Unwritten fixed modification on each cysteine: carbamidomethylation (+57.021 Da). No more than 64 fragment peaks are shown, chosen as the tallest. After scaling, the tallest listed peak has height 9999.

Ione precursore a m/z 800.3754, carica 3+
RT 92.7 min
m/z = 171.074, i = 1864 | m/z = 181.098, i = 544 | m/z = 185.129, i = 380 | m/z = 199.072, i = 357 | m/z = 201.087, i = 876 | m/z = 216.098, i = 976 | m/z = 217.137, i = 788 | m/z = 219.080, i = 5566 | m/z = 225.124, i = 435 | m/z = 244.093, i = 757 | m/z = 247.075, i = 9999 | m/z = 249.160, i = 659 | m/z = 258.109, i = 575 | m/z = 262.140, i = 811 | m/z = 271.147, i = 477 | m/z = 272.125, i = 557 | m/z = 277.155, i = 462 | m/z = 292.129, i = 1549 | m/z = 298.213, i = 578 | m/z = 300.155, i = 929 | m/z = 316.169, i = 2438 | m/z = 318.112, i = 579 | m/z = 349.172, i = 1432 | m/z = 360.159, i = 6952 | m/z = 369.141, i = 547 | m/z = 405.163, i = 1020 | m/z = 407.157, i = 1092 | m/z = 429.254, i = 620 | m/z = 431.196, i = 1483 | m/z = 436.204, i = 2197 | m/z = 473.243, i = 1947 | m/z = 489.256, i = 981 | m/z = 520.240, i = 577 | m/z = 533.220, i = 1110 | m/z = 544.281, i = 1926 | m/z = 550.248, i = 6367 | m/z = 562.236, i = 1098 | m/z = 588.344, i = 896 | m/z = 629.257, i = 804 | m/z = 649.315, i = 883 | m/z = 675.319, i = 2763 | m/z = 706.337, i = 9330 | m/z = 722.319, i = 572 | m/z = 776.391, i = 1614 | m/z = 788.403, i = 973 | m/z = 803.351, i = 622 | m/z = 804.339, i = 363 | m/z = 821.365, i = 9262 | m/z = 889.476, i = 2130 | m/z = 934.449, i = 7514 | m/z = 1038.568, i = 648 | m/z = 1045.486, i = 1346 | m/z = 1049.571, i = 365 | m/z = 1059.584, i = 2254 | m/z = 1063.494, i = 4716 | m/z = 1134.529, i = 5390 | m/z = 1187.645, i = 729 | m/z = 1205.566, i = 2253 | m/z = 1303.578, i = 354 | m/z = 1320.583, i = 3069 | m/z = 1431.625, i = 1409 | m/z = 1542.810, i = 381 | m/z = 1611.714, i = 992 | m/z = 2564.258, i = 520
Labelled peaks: 185.129 is IA internal, 201.087 is AE internal, 216.098 is QD-28 internal, 219.080 is a2, 244.093 is QD internal, 247.075 is b2, 249.160 is LY-28 internal, 258.109 is DAA internal, 262.140 is y2, 272.125 is AAE internal, 277.155 is LY internal, 292.129 is YQ internal, 298.213 is LIA internal, 316.169 is IAM internal, 349.172 is y3, 360.159 is b3, 407.157 is YQD internal, 429.254 is MLIA internal, 436.204 is y4, 473.243 is b4, 520.240 is LYQD internal, 533.220 is y5-17, 544.281 is b5, 550.248 is y5, 649.315 is y6, 675.319 is b6, 706.337 is y7, 788.403 is b7, 803.351 is y8-18, 804.339 is y8-17, 821.365 is y8, 934.449 is y9, 1045.486 is y10-18, 1063.494 is y10, 1134.529 is y11, 1205.566 is y12, 1320.583 is y13, 1431.625 is y14-17, 1611.714 is y15
Suggested sequence: DMLIAMLYQDAAELDGVNSSDK - near certain
Modified residues: none
Chemical formula: C101H163N25O38S2
Monoisotopic mass: 2398.1032 Da
Precursor mass error: +0.5 ppm
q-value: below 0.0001
Probable second peptide in the scan: VAELQGILGASATVDR (2+, m/z 800.44): 300.155 is b3, 776.391 is y8, 889.476 is y9, 1059.584 is y11, 1187.645 is y12

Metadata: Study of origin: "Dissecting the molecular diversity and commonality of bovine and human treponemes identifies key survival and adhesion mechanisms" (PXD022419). Protease for the digest: trypsin. The instrument in this experiment was Q Exactive.